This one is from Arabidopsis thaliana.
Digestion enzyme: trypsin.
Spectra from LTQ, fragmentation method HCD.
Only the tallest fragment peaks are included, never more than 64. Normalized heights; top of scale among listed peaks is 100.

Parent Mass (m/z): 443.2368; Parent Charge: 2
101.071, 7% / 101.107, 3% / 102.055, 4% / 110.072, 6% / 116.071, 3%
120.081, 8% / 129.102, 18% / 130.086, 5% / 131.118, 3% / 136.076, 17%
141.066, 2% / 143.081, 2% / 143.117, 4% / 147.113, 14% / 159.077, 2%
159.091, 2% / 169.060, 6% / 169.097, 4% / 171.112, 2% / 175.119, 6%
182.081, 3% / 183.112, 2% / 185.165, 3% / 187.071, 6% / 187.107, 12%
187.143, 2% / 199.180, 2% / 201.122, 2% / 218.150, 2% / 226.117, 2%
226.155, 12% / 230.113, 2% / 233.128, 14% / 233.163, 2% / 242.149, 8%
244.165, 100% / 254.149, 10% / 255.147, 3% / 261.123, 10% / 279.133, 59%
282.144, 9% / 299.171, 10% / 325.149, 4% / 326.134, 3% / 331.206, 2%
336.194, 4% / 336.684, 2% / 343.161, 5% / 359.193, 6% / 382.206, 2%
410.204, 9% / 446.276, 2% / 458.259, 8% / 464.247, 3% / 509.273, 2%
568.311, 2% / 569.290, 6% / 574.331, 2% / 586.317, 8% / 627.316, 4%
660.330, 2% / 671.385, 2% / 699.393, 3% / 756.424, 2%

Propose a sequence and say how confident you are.
EGLQVDPK
Conf.: secure, 99%

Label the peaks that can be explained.
101.071 Imm-Q, 101.107 Imm-K, 102.055 a1, 129.102 y1-18, 130.086 y1-17, 143.117 int GL-28, 147.113 y1, 159.077 a2, 169.060 b2-18, 171.112 int GL, 187.071 b2, 226.155 y2-18, 242.149 int LQ, 244.165 y2, 282.144 b3-18, 299.171 int GLQ, 343.161 int QVD, 359.193 y3, 410.204 b4-18, 458.259 y4, 509.273 b5-18, 568.311 y5-18, 569.290 y5-17, 586.317 y5, 756.424 y7

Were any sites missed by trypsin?
The peptide contains none.

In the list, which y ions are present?
y1, y2, y3, y4, y5 and y7.